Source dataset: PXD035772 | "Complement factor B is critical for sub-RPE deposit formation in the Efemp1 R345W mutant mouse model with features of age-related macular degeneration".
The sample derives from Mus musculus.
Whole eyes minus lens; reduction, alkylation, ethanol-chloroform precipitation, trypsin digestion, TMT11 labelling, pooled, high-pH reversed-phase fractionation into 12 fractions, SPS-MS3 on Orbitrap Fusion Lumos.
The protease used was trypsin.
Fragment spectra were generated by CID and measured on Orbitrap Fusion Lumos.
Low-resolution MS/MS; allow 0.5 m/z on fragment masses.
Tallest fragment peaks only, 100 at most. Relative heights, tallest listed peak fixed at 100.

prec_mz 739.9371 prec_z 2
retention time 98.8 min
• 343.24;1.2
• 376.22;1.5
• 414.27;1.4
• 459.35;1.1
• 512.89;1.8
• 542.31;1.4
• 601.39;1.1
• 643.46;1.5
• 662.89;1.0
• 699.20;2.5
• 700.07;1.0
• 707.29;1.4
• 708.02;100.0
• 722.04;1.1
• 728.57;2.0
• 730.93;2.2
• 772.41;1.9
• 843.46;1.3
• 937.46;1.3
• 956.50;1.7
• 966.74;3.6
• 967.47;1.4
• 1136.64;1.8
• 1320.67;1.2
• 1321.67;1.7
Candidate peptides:
1. (+229.16)-LAQTEALM(+15.99)K(+229.16)	90%
Elemental formula: C59[13C]8H117N13[15N]2O19S; Theoretical neutral mass: 1477.8580 Da; Explained intensity: 9%; Bonds covered: 7 of 8; Neutral mass: 1477.860 Da; Residues the ladder does not order: T4-E5
Identified fragments: 730.93 -> precursor-18^2+; 772.41 -> b5; 956.50 -> b7; 376.22 -> y1; 542.31 -> b3; 414.27 -> b2; 843.46 -> b6; 343.24 -> b1